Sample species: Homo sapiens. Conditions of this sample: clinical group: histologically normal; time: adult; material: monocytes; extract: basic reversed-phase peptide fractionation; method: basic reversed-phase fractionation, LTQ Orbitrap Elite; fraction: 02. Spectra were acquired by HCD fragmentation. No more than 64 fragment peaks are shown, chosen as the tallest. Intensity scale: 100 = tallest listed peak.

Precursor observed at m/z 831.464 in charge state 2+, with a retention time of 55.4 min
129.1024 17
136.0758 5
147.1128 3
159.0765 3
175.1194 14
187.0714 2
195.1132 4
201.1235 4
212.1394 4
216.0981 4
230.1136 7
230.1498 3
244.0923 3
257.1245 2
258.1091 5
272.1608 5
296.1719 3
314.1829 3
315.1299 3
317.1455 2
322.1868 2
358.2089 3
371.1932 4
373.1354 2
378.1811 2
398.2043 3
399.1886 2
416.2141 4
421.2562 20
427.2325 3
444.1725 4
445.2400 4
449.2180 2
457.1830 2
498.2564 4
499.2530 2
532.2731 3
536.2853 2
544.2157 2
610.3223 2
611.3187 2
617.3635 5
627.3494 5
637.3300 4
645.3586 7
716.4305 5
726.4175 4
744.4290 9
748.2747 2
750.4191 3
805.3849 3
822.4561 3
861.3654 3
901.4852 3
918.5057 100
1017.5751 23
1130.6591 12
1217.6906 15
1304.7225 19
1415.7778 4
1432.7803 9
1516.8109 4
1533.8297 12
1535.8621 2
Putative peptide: KTQSSLVPALTDFVR (confidence 99%)
Elemental formula: C74H124N20O23 | Theoretical neutral mass: 1660.9148 Da | Bond coverage: 12 of 14 | Source protein: Protein CutA (CUTA, O60888) | Protein positions: 124-138 | Organism: Homo sapiens | Neutral mass: 1660.913 Da
Interpreted peaks:
918.5057 y8
1017.5751 y9
421.2562 y3
1304.7225 y12
1217.6906 y11
175.1194 y1
1533.8297 y14
1130.6591 y10
744.4290 b7
1432.7803 y13
230.1136 internal TQ
645.3586 b6
617.3635 a6
716.4305 a7
627.3494 b6-H2O
726.4175 b7-H2O
498.2564 internal PALTD
216.0981 internal QS
416.2141 internal QSSL
201.1235 internal SL
637.3300 y5
212.1394 b2-H2O
1516.8109 y14-NH3
445.2400 b4
427.2325 b4-H2O
901.4852 y8-NH3
822.4561 parent-H2O++
230.1498 b2
532.2731 b5
358.2089 b3
750.4191 y6
536.2853 y4
317.1455 internal TQS